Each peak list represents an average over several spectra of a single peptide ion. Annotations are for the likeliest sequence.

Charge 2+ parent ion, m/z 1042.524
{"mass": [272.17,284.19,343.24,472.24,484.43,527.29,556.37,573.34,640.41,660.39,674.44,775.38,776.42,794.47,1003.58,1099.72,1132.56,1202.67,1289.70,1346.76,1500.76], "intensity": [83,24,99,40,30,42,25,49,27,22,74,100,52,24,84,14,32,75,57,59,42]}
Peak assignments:
ion	m/z
y2 +PR	272.17
y3 +A	343.24
y4 +E	472.24
y5 +T	573.34
y6 +T	674.44
y7 +T	775.38
y9 +DI	1003.58
y11 +AQ	1202.67
y12 +S	1289.70
y13 +G	1346.76
y15 +PG	1500.76
b3 +IGL	284.19
b5 +WG	527.29
a6	556.37
y7+i	776.42
Leading candidate: IGLWGGPGGSAQDITTTEAPR
Match probability: 99%
Alternatives: none
Mods: none
Calculated monoisotopic mass: 2083.0334 Da

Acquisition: The sample under study is from Zea mays. MS/MS fragmentation: HCD. Fragment m/z values are accurate only to about 0.5.